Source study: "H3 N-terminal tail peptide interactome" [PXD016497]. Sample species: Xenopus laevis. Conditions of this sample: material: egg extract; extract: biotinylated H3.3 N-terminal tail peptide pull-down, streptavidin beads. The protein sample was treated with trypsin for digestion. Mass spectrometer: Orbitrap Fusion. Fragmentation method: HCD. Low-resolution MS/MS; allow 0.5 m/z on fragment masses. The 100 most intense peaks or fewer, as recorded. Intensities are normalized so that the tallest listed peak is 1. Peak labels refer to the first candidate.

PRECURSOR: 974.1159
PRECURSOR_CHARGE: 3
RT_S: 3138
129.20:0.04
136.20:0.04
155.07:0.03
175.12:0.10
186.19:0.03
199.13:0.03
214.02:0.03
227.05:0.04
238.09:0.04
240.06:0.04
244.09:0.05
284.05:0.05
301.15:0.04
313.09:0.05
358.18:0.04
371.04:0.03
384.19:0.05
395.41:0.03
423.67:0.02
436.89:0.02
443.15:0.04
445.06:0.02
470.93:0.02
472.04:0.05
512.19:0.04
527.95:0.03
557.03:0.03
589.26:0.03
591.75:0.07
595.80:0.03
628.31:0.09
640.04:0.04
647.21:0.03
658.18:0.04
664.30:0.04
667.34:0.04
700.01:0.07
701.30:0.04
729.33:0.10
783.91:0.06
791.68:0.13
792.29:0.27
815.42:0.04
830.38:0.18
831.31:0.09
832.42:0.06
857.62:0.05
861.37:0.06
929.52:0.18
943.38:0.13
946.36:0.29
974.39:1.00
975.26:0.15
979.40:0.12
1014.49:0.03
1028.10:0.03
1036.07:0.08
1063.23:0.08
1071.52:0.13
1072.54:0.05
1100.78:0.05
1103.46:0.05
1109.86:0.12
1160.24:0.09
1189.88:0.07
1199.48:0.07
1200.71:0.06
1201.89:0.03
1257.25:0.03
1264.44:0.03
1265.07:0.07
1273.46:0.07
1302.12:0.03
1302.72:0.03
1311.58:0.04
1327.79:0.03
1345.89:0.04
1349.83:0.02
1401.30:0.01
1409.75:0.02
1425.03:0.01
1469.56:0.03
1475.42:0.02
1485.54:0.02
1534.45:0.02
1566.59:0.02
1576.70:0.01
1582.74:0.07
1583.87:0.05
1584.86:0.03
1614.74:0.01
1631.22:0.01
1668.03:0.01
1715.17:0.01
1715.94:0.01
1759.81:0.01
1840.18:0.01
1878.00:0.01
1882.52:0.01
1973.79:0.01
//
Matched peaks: y(1) = 175.12, y(3) = 443.15, y(5) = 628.31, y(6) = 729.33, y(7) = 830.38, y(8) = 943.38, y(9) = 1071.52, y(10) = 1199.48, y(11)²⁺ = 664.30, y(12)²⁺ = 700.01, y(14) = 1582.74, y(14)²⁺ = 792.29, y(15)²⁺ = 857.62, y(17)²⁺ = 929.52, y(18)²⁺ = 979.40, y(19)²⁺ = 1036.07, y(20)²⁺ = 1109.86, y(21)²⁺ = 1160.24, y(23)²⁺ = 1273.46, b(18)²⁺ = 861.37, b(3)-H2O = 214.02, b(4)-H2O = 301.15, b(5)-H2O = 358.18, b(10)-H2O = 946.36, b(12)-NH3 = 1103.46, b(17)-NH3 = 1576.70, y(7) isotope = 831.31, y(9) isotope = 1072.54, y(14) isotope = 1583.87
Best match: SGSSGPETFNVGSMPSAQQQLTTGQMHR, probability 99%
Formula: C119H190N38O44S2
Error: +0.7 ppm
Intensity explained: 44%
Bond coverage: 18 of 27
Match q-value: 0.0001
Observed mass: 2919.326 Da
Residues whose order the peaks leave open: S1-G5, P6-E7, G12-S13, P15-S16, G24-Q25, M26-H27